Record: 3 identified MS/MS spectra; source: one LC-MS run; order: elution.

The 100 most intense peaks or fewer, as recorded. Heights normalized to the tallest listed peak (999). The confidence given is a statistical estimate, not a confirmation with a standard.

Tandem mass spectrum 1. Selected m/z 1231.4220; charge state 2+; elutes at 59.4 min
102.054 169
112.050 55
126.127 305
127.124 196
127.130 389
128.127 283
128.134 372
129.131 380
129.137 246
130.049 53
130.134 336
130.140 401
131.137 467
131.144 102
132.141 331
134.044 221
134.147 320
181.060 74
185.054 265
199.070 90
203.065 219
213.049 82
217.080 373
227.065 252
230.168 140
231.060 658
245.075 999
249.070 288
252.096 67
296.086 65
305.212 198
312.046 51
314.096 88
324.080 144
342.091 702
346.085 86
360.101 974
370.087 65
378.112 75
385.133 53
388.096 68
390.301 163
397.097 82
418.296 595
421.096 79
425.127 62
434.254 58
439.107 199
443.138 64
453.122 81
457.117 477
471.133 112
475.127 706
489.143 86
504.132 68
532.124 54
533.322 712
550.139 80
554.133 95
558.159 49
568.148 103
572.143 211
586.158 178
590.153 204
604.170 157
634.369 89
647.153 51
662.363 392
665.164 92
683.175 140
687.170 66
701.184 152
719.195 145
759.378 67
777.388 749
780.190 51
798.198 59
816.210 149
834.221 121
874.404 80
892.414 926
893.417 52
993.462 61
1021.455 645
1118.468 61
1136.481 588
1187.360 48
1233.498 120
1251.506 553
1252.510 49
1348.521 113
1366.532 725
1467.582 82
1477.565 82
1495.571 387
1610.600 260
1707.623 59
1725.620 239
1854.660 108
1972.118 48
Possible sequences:
- [TMTpro]-LDEDDEDDDEDDEDDEDD, probability 0.99
Calculated monoisotopic mass: 2460.8381 Da
Mass error: -3.5 ppm
Bonds covered: 15 of 17
Stretches of unproven order: none
Interpreted peaks:
  102.054 imm E
  126.127 reporter
  127.124 reporter
  127.130 reporter
  128.127 reporter
  128.134 reporter
  129.131 reporter
  129.137 reporter
  130.134 reporter
  130.140 reporter
  131.137 reporter
  131.144 reporter
  132.141 reporter
  134.147 reporter
  217.080 int(DE-CO)
  227.065 int(DE-H2O)
  231.060 y2-H2O
  245.075 int(DE)
  249.070 y2
  305.212 intact tag
  346.085 int(DDD)
  360.101 y3-H2O
  378.112 y3
  390.301 a1
  418.296 b1
  475.127 y4-H2O
  489.143 int(EDDE)
  533.322 b2
  590.153 y5-H2O
  634.369 a3
  662.363 b3
  719.195 y6-H2O
  759.378 b4-H2O
  777.388 b4
  834.221 y7-H2O
  874.404 b5-H2O
  892.414 b5
  893.417 b5 isotope
  993.462 a6
  1021.455 b6
  1118.468 b7-H2O
  1136.481 b7
  1233.498 b8-H2O
  1251.506 b8
  1252.510 b8 isotope
  1348.521 b9-H2O
  1366.532 b9
  1467.582 a10
  1477.565 b10-H2O
  1495.571 b10
  1610.600 b11
  1707.623 b12-H2O
  1725.620 b12
  1854.660 b13

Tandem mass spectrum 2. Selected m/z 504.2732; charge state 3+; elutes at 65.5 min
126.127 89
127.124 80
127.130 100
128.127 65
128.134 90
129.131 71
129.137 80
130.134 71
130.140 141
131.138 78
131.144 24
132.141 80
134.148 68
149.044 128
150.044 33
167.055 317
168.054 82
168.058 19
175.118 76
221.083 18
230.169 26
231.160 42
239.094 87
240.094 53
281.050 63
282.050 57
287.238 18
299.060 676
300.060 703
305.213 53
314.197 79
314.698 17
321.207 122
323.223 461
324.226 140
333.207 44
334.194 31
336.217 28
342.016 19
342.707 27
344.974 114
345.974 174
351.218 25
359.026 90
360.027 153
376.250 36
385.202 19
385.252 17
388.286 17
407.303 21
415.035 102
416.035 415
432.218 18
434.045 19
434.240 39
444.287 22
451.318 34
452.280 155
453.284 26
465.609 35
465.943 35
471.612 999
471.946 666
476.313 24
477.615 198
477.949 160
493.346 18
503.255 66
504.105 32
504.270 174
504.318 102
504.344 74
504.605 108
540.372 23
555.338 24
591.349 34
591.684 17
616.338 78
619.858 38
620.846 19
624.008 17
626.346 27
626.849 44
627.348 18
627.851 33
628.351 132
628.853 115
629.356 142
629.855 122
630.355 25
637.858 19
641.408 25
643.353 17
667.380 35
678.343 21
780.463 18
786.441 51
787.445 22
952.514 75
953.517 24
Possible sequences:
- [TMTpro]-RPS[Phospho]GLLAQER, probability 0.95
Calculated monoisotopic mass: 1509.7989 Da
Mass error: -0.8 ppm
Bonds covered: 5 of 9
Stretches of unproven order: P2-S3, G4-L5, L6-A7, Q8-E9
Interpreted peaks:
  126.127 reporter
  127.124 reporter
  127.130 reporter
  128.127 reporter
  128.134 reporter
  129.131 reporter
  129.137 reporter
  130.134 reporter
  130.140 reporter
  131.138 reporter
  131.144 reporter
  132.141 reporter
  134.148 reporter
  175.118 y1
  231.160 b1++
  305.213 intact tag
  314.197 b3-H3PO4++
  314.698 b3-H3PO4++ isotope
  342.707 b4-H3PO4++
  432.218 y3
  471.612 precursor-H3PO4+++
  471.946 precursor-H3PO4+++ isotope
  504.270 precursor+++
  504.605 precursor+++ isotope
  555.338 b8-H3PO4++
  616.338 y5
  619.858 b9-H3PO4++
  786.441 y7
  787.445 y7 isotope
  952.514 y9-H3PO4
  953.517 y9-H3PO4 isotope

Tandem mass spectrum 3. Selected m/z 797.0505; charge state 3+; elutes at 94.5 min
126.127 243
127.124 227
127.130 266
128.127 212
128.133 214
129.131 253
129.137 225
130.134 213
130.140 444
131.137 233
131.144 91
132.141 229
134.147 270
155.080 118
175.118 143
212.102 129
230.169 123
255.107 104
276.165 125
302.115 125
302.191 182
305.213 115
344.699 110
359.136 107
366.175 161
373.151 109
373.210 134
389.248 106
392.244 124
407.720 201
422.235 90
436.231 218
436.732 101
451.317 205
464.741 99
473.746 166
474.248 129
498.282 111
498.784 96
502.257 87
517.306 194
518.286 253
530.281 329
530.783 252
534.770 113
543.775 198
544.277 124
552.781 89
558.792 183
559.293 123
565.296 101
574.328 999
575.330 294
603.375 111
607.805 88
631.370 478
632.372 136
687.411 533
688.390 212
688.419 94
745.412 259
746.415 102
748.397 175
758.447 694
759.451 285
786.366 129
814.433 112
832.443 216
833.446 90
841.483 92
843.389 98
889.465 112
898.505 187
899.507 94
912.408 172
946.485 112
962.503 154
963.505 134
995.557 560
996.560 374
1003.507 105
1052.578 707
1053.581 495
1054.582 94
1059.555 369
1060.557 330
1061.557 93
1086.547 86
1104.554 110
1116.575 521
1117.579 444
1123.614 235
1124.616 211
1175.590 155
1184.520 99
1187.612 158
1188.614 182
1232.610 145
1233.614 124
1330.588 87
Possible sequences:
- [TMTpro]-SGS[Phospho]LGGSGGGTAGPGM[Oxidation]ALGGALTR, probability 0.99
Calculated monoisotopic mass: 2388.1429 Da
Mass error: -5.5 ppm
Bonds covered: 14 of 23
Stretches of unproven order: G2-G5, S7-T11, G15-M16, G20-A21
Interpreted peaks:
  126.127 reporter
  127.124 reporter
  127.130 reporter
  128.127 reporter
  128.133 reporter
  129.131 reporter
  129.137 reporter
  130.134 reporter
  130.140 reporter
  131.137 reporter
  131.144 reporter
  132.141 reporter
  134.147 reporter
  155.080 int(GP)
  175.118 y1
  212.102 int(GPG)
  276.165 y2
  302.115 int(PGM[Oxidation])
  305.213 intact tag
  359.136 int(GPGM[Oxidation])
  373.151 int(PGM[Oxidation]A)
  389.248 y3
  392.244 b1
  498.282 y11-CH4SO++
  498.784 y11-CH4SO++ isotope
  517.306 y5
  518.286 b3-H3PO4
  530.281 y11++
  530.783 y11++ isotope
  558.792 y12++
  559.293 y12++ isotope
  574.328 y6
  575.330 y6 isotope
  631.370 b4-H3PO4
  632.372 b4-H3PO4 isotope
  687.411 y7
  688.390 b5-H3PO4
  688.419 y7 isotope
  745.412 b6-H3PO4
  746.415 b6-H3PO4 isotope
  758.447 y8
  759.451 y8 isotope
  786.366 b5
  832.443 b7-H3PO4
  833.446 b7-H3PO4 isotope
  841.483 y9-CH4SO
  843.389 b6
  889.465 b8-H3PO4
  898.505 y10-CH4SO
  899.507 y10-CH4SO isotope
  912.408 b7-H2O
  946.485 b9-H3PO4
  962.503 y10
  963.505 y10 isotope
  995.557 y11-CH4SO
  996.560 y11-CH4SO isotope
  1003.507 b10-H3PO4
  1052.578 y12-CH4SO
  1053.581 y12-CH4SO isotope
  1054.582 y12-CH4SO 2nd isotope
  1059.555 y11
  1060.557 y11 isotope
  1061.557 y11 2nd isotope
  1104.554 b11-H3PO4
  1116.575 y12
  1117.579 y12 isotope
  1123.614 y13-CH4SO
  1124.616 y13-CH4SO isotope
  1175.590 b12-H3PO4
  1184.520 b11-H2O
  1187.612 y13
  1188.614 y13 isotope
  1232.610 b13-H3PO4
  1233.614 b13-H3PO4 isotope
  1330.588 b13

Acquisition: Sample details: fraction: 1. Cleavage enzyme: trypsin. Fragmentation = HCD.